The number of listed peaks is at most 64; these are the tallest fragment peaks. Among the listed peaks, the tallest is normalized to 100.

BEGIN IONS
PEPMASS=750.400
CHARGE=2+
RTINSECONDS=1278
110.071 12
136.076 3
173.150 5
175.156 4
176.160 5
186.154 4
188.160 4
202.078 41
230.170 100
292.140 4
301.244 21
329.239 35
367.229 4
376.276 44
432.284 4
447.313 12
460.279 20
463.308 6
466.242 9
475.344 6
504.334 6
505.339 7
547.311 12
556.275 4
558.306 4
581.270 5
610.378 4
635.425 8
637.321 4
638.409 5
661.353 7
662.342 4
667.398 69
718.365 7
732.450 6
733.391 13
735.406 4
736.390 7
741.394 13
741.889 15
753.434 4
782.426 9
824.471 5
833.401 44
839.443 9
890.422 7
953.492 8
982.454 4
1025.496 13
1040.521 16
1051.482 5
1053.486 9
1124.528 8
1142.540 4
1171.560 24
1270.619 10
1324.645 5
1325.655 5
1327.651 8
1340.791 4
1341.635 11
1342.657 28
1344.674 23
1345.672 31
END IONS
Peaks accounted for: 376.276 -> y1 +K[TMT6plex], 447.313 -> y2 +A, 610.378 -> y3 +Y, 667.398 -> y4 +G, 782.426 -> y5 +N[Deamidated], 839.443 -> y6 +G, 953.492 -> y7 +N, 1040.521 -> y8 +S, 1171.560 -> y9 +M, 329.239 -> b1 +[TMT6plex]-V, 460.279 -> b2 +M, 547.311 -> b3 +S, 661.353 -> b4 +N, 833.401 -> b6 +GN[Deamidated], 890.422 -> b7 +G, 1053.486 -> b8 +Y, 1124.528 -> b9 +A, 301.244 -> a1, 432.284 -> a2, 1025.496 -> a8, 741.394 -> prec-H2O++, 741.889 -> prec-NH3++, 136.076 -> immonium Y, 230.170 -> intact tag
Interpretation: [TMT6plex]-VMSNGN[Deamidated]GYAK[TMT6plex] 99%
PTMs: a TMT 6/10/11-plex tag on the N-terminus, deamidation on N6 and a TMT 6/10/11-plex tag on K10
Calculated monoisotopic mass: 1498.7856 Da
Intensity explained: 60%
Bonds covered: 9 of 9
Neutral mass: 1498.785 Da

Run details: Species sampled: Chryseobacterium sp. P567. Protease: trypsin. Spectra from Orbitrap Exploris 480, fragmentation method HCD.